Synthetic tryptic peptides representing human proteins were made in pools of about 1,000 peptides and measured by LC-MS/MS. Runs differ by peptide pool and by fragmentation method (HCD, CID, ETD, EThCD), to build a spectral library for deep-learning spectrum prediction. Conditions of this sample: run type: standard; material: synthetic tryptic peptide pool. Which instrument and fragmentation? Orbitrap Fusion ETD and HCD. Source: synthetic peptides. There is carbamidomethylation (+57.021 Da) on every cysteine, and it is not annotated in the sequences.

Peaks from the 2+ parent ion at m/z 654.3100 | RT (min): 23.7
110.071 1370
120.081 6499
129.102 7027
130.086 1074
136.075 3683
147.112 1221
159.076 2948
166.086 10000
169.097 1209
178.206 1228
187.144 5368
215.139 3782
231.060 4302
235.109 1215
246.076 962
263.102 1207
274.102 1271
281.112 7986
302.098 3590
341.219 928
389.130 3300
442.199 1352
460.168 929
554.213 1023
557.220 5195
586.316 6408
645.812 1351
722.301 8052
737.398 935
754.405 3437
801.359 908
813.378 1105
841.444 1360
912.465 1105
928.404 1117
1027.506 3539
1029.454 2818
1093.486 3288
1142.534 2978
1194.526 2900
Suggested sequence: ITKNEPASADDF, very high, 99%
Formula: C56H86N14O22
Monoisotopic mass: 1306.6041 Da
Backbone bonds with an ion: 8 of 11
Stretches of unproven order: K3-E5, P6-A7
Matched peaks: [(120.081, "immonium F"), (159.076, "internal AS"), (166.086, "y1"), (169.097, "internal PA"), (187.144, "a2"), (215.139, "b2"), (231.060, "internal DD"), (263.102, "y2-H2O"), (274.102, "internal SAD"), (281.112, "y2"), (302.098, "internal ADD"), (389.130, "internal SADD"), (442.199, "internal PASAD"), (554.213, "y5"), (557.220, "internal PASADD"), (586.316, "b5"), (722.301, "y7"), (737.398, "b7-NH3"), (754.405, "b7"), (841.444, "b8"), (912.465, "b9"), (1027.506, "b10"), (1093.486, "y10"), (1142.534, "b11"), (1194.526, "y11")]